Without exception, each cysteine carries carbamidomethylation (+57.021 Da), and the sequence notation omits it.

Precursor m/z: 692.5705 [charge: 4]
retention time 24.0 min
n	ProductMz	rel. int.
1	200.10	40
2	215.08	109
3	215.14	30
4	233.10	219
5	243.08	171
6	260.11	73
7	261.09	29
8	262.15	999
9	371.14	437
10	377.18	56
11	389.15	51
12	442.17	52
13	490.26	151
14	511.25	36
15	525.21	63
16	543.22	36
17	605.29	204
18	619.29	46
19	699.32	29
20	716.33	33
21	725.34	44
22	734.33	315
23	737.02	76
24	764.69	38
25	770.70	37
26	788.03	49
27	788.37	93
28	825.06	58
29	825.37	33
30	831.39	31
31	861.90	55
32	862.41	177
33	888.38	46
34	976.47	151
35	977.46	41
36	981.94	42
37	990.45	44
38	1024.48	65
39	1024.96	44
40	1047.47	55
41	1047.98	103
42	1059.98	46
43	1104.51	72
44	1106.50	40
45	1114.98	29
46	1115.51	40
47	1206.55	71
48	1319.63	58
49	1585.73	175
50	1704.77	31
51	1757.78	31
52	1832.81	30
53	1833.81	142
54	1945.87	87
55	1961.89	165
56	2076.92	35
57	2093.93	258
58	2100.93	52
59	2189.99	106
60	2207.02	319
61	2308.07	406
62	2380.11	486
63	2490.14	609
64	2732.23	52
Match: EMQATLDQQHHELTENKEDIDSR
Chance of being right: 99%
Chemical formula: C112H179N35O45S | Monoisotopic mass: 2766.2515 Da | Precursor mass error: +0.5 ppm | Matched intensity: 74% | Backbone bonds with an ion: 16 of 22 | Organism: Sordaria macrospora | Measured neutral mass: 2766.253 Da | Stretches of unproven order: E1-M2, D7-Q9, H11-E12, T14-E15, S22-R23
Matched peaks: y2 at 262.15, y21-NH3 at 2490.14, b3-H2O at 371.14, y19 at 2308.07, y18 at 2207.02, y6 at 734.33, y17 at 2093.93, a2 at 233.10, y5 at 605.29, y7 at 862.41, y13 at 1585.73, b2-H2O at 243.08, y16-NH3 at 1961.89, y8 at 976.47, y4 at 490.26, y15-NH3 at 1833.81, y18-NH3 at 2189.99, y17 2+ iso1 at 1047.98, int. MQ at 260.11, y10 at 1206.55, y11 at 1319.63, y3 at 377.18, y17 2+ at 1047.47, y14 2+ at 861.90, b4-H2O at 442.17, b3 at 389.15, int. QA at 200.10, b5-H2O at 543.22, y17-NH3 at 2076.92, y6-H2O at 716.33, y14-H2O at 1704.77, int. TL at 215.14, b2 at 261.09

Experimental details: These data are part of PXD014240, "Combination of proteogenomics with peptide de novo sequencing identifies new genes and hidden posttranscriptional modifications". Biological source: Sordaria macrospora. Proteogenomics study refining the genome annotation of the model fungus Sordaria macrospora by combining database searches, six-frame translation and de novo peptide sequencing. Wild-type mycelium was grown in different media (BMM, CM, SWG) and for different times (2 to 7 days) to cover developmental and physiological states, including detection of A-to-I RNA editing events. Conditions of this sample: strain: R19027 (wild type); genotype: wild type; genome: PRJNA391581; material: mycelium; time: 7 days; medium: BMM liquid medium; method: trypsin digestion, pH 8. Digestion protease: trypsin.